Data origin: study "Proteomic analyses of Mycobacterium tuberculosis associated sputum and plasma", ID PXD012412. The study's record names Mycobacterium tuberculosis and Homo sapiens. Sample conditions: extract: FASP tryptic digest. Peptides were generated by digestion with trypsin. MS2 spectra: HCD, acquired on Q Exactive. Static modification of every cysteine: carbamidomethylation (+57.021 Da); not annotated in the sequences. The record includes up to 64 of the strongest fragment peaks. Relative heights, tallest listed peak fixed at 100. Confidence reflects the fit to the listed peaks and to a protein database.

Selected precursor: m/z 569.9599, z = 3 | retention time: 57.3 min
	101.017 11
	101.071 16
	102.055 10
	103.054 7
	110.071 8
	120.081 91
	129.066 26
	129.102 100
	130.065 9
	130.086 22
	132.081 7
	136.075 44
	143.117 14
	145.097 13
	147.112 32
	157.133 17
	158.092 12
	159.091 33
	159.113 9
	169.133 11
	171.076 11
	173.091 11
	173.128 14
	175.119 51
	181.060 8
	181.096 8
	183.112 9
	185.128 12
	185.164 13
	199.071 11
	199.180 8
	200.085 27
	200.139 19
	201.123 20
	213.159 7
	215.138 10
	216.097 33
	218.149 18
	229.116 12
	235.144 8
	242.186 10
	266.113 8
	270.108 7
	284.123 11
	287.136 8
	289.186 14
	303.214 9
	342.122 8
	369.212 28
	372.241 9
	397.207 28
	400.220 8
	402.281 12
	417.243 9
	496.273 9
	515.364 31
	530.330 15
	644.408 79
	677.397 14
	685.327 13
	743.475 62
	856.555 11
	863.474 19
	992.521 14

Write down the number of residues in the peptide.
Length: 15 residues.

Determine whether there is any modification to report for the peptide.
No, none.

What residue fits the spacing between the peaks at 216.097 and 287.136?
The residue mass of alanine (A) is 71.037, which matches the gap of 71.039.

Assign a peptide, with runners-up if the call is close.
TNAETAKEWFLQAAK
Probability correct: 99%

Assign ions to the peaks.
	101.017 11 unknown
	101.071 16 immonium Q
	102.055 10 immonium E
	103.054 7 unknown
	110.071 8 unknown
	120.081 91 immonium F
	129.066 26 unknown
	129.102 100 y1-H2O
	130.065 9 unknown
	130.086 22 y1-NH3
	132.081 7 unknown
	136.075 44 unknown
	143.117 14 unknown
	145.097 13 y3^2
	147.112 32 y1
	157.133 17 unknown
	158.092 12 unknown
	159.091 33 immonium W
	159.113 9 unknown
	169.133 11 unknown
	171.076 11 unknown
	173.091 11 unknown
	173.128 14 unknown
	175.119 51 unknown
	181.060 8 unknown
	181.096 8 unknown
	183.112 9 unknown
	185.128 12 unknown
	185.164 13 unknown
	199.071 11 b2-NH3
	199.180 8 unknown
	200.085 27 unknown
	200.139 19 y2-H2O
	201.123 20 y2-NH3
	213.159 7 unknown
	215.138 10 unknown
	216.097 33 b2
	218.149 18 y2
	229.116 12 unknown
	235.144 8 unknown
	242.186 10 unknown
	266.113 8 unknown
	270.108 7 b3-NH3
	284.123 11 unknown
	287.136 8 b3
	289.186 14 y3
	303.214 9 unknown
	342.122 8 unknown
	369.212 28 unknown
	372.241 9 unknown
	397.207 28 unknown
	400.220 8 y4-NH3
	402.281 12 unknown
	417.243 9 y4
	496.273 9 unknown
	515.364 31 unknown
	530.330 15 y5
	644.408 79 unknown
	677.397 14 y6
	685.327 13 unknown
	743.475 62 unknown
	856.555 11 unknown
	863.474 19 y7
	992.521 14 y8

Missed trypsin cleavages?
Yes, 1; the enzyme did not cut after K7.

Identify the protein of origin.
Glucose-6-phosphate isomerase (GPI, P06744, Homo sapiens), residues 220 to 234.

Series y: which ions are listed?
y1, y2, y3, y4, y5, y6, y7 and y8.

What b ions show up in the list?
b2 and b3.